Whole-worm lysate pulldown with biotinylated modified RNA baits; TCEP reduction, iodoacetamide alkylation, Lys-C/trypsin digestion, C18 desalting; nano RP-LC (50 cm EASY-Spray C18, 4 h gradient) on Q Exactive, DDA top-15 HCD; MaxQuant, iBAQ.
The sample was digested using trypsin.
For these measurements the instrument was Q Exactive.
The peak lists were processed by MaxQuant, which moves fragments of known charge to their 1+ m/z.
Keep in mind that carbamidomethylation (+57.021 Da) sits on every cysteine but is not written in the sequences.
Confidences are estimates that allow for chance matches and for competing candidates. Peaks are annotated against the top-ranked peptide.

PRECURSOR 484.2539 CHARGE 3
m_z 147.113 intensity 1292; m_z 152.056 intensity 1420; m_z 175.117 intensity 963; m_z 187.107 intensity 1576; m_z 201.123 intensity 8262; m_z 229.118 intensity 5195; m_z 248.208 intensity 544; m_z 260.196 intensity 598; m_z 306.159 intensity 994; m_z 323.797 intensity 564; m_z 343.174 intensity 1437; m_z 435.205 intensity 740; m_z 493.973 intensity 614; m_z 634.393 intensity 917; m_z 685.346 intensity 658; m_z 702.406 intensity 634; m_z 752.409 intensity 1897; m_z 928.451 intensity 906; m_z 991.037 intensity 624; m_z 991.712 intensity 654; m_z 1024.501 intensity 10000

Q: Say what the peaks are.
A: 175.117 y1, 201.123 a2, 229.118 b2, 306.159 y2, 343.174 y5++, 435.205 y3, 685.346 y5, 1024.501 y9

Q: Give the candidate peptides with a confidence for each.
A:
1. DLVVPGNAHIEMR | very high, 99%

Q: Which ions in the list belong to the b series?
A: b2.

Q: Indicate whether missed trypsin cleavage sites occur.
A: Zero.